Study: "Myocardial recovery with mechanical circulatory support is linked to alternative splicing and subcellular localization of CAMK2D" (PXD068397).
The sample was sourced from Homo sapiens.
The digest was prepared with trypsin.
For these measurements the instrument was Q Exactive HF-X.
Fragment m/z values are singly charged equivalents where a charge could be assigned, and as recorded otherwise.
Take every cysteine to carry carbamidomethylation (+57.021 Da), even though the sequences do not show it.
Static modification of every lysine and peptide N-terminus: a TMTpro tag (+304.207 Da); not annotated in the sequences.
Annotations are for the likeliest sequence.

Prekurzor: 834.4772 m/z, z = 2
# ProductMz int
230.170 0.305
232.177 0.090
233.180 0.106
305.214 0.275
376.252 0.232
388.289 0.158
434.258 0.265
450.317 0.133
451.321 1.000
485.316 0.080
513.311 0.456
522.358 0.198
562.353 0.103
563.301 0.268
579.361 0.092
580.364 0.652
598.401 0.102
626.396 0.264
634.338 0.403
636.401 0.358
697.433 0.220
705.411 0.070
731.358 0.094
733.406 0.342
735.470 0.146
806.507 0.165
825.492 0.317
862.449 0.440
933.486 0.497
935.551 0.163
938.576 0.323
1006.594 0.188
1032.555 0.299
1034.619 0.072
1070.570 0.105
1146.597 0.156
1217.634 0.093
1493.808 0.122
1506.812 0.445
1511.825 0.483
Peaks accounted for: 305.214 -> whole tag | 434.258 -> b1 | 451.321 -> y1 | 522.358 -> y2 | 563.301 -> b2 | 634.338 -> b3 | 636.401 -> y3 | 705.411 -> a4 | 733.406 -> b4 | 735.470 -> y4 | 806.507 -> y5 | 862.449 -> b5 | 933.486 -> b6 | 935.551 -> y6 | 1032.555 -> b7 | 1034.619 -> y7 | 1146.597 -> b8 | 1217.634 -> b9
Shortlist:
  EEAVEAVNAK, probability 99%
Precursor mass error: +0.7 ppm | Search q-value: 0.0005 | Order taken from the database: none